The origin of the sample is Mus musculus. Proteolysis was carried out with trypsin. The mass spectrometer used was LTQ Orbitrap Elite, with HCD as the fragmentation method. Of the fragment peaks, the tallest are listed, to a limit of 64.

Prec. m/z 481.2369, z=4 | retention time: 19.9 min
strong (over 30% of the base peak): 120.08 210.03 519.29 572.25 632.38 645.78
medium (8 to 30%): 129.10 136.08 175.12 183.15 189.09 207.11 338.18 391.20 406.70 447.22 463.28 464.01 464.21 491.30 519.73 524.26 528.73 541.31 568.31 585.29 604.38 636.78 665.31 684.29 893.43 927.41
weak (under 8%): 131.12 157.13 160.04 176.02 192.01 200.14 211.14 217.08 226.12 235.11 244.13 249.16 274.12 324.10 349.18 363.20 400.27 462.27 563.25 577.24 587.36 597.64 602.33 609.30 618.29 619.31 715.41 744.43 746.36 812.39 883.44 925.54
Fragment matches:
| m/z | ion |
|---|---|
| 175.12 | y1 +R |
| 338.18 | y2 +Y |
| 524.26 | y3 +W |
| 684.29 | y4 +C[+57.0215] |
| 812.39 | y5 +K |
| 406.70 | y5 2+ |
| 927.41 | y6 +D |
| 464.21 | y6 2+ |
| 528.73 | y7 2+ +E |
| 572.25 | y8 2+ +S |
| 645.78 | y9 2+ +F |
| 462.27 | b4 |
| 519.29 | b5 +G |
| 632.38 | b6 +L |
| 519.73 | y7-H2O 2+ |
| 563.25 | y8-H2O 2+ |
| 636.78 | y9-H2O 2+ |
| 491.30 | a5 |
| 604.38 | a6 |
| 189.09 | int. SE-CO |
| 207.11 | int. FS-CO |
| 217.08 | int. SE |
| 235.11 | int. FS |
| 244.13 | int. DK |
| 391.20 | int. IYGG |
| 120.08 | immonium F |
| 136.08 | immonium Y |
Call: KIYGGLFSEDKC[+57.0215]WYR
Estimated confidence: high
Alternative assignments: none close
Theoretical neutral mass: 1920.9193 Da; Error: -0.4 ppm; Matched intensity: 62%; Bond coverage: 11 of 14; Stretches of unproven order: K1-G4